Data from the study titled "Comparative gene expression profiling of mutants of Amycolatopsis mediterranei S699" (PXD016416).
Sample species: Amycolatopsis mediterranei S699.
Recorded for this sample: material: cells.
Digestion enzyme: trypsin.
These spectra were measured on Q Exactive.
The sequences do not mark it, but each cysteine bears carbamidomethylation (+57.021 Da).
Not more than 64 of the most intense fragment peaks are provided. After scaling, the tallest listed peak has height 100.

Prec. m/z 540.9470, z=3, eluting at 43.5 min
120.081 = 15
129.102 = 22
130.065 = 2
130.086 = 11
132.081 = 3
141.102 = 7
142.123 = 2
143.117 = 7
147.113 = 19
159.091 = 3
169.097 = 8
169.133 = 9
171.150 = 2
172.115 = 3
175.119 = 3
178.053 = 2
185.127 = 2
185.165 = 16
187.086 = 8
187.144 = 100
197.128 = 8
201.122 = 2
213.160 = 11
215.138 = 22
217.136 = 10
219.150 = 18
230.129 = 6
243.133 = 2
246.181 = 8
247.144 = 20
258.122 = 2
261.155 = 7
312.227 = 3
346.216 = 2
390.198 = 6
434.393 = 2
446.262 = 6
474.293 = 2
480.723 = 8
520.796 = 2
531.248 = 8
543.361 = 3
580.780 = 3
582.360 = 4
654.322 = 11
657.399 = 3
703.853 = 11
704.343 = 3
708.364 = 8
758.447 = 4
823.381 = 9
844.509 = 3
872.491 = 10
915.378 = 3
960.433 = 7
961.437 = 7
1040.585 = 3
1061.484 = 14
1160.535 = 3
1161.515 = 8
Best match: TIVFVTHDFDEAVK (prob. 0.99)
Modified residues: none
Elemental formula: C75H113N17O23
Calculated monoisotopic mass: 1619.8195 Da
Precursor error: -0.2 ppm
Share of listed intensity explained: 71%
Backbone bonds with an ion: 10 of 13
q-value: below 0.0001
Annotated peaks: a2 = 187.14, b2 = 215.14, y1-H2O = 129.10, int. VF = 247.14, y1 = 147.11, int. VF-CO = 219.15, int. IV-CO = 185.17, immonium F = 120.08, y9 = 1061.48, int. IV = 213.16, y11^2 = 654.32, y12^2 = 703.85, y1-NH3 = 130.09, y7 = 823.38, b2-H2O = 197.13, y8^2 = 480.72, y6 = 708.36, y9^2 = 531.25, y2 = 246.18, y8 iso1 = 961.44, y8 = 960.43, y4 = 446.26, y10^2 = 580.78, int. VT = 201.12